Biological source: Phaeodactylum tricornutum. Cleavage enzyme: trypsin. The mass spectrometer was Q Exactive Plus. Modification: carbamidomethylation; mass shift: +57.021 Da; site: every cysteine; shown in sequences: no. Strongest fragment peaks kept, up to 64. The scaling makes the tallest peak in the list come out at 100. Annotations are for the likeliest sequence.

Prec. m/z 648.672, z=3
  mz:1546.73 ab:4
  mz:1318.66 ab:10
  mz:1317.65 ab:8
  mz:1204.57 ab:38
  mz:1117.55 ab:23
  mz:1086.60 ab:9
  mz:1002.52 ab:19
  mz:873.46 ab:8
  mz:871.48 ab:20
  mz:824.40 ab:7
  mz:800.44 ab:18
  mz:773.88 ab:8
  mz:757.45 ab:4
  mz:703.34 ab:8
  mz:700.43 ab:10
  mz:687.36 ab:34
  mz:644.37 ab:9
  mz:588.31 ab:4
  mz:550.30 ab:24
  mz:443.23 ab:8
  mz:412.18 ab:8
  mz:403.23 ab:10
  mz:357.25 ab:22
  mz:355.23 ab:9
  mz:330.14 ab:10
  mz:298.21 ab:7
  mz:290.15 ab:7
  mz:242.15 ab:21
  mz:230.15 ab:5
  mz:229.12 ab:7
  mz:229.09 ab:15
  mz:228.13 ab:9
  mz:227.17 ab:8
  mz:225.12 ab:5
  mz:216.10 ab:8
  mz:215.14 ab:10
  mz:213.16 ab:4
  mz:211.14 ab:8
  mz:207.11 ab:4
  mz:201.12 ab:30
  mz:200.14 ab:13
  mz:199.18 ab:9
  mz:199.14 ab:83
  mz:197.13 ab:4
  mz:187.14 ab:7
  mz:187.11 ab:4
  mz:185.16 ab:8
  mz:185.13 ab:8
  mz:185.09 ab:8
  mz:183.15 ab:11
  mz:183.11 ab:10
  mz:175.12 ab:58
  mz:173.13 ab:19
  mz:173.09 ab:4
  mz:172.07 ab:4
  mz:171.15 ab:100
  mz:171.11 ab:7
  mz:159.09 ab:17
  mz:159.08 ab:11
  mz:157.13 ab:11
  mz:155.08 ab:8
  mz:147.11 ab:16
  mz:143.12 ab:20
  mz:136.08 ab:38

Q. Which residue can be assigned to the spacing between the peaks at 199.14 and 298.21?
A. Observed 99.07, residue mass 99.07, matched to valine (V).

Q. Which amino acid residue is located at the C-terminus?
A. That is arginine (R).

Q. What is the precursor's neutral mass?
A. In daltons, 1942.994, from (m/z − 1.00728) × 3.

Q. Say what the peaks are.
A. 157.13: internal-AL-28, 159.08: internal-TG, 171.15: a2, 172.07: internal-GN, 173.13: internal-VT-28, 175.12: y1, 183.11: internal-VT-18, 185.13: internal-AL, 199.14: b2, 201.12: internal-VT, 216.10: internal-TGG, 228.13: internal-NL, 229.09: internal-GGN, 229.12: internal-LD, 290.15: y2, 298.21: b3, 330.14: internal-TGGN, 403.23: y3, 550.30: y4, 687.36: y5, 800.44: y6, 871.48: y7, 1002.52: y8, 1117.55: y9, 1204.57: y10, 1317.65: y11, 1318.66: y11+i

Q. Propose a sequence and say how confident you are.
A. VVVTGGNLSDMALHFLDR
Chance of being right: 99%